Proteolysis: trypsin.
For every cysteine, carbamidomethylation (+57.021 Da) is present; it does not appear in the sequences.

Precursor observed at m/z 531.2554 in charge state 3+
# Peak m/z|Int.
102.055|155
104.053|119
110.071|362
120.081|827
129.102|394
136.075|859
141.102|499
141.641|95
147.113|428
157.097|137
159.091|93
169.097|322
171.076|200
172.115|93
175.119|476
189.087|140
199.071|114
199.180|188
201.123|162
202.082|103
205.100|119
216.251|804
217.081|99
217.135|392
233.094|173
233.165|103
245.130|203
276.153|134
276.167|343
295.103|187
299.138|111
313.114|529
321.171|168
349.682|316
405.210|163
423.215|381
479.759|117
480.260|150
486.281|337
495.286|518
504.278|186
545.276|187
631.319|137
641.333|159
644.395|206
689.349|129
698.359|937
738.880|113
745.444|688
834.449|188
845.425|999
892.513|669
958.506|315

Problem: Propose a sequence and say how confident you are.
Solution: ESNATMLFGHVETR
ID confidence: 99%
Lower-ranked matches: none in contention

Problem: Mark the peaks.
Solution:
102.055	a1
104.053	imm M
110.071	imm H
120.081	imm F
175.119	y1
189.087	a2
199.071	b2-H2O
202.082	int. SN
205.100	int. TM-CO
217.081	b2
217.135	int. ML-CO
233.094	int. TM
245.130	int. ML
276.167	y2
313.114	b3-H2O
321.171	y5²⁺
349.682	y6²⁺
405.210	y3
423.215	y7²⁺
479.759	y8²⁺
504.278	y4
545.276	y9²⁺
631.319	y11²⁺
641.333	y5
698.359	y6
845.425	y7
958.506	y8

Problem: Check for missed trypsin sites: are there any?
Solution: There are none.